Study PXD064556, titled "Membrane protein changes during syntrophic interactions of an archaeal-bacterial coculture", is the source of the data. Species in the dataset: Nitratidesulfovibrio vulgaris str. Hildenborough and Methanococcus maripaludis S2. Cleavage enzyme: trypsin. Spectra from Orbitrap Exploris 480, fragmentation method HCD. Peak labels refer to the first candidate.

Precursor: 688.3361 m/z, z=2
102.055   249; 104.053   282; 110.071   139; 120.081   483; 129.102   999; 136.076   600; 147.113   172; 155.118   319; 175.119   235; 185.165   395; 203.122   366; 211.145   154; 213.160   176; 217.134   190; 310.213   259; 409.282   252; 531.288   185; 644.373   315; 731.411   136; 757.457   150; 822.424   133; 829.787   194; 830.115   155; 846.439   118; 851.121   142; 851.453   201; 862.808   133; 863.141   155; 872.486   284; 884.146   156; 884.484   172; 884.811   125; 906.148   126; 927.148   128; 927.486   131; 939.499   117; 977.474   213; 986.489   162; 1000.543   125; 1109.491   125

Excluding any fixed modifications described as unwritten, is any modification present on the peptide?
Nope.

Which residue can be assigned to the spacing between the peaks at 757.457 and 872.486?
The spacing comes out at 115.029. That corresponds to aspartate (D), residue mass 115.027.

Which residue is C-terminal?
R = arginine.

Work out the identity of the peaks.
175.119 y1+, 531.288 y4+, 644.373 y5+, 757.457 y6+, 872.486 y7+, 1000.543 y8+, 102.055 imm(E), 104.053 imm(M)

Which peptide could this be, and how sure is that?
MDEQDILNELR [near certain, 99%]

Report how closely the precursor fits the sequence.
Taking 688.3297 as the calculated m/z, the error equals +9.2 ppm.

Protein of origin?
Probable L-tyrosine/L-aspartate decarboxylase (mfnA, Q6M0Y7, Methanococcus maripaludis), residues 1 to 11.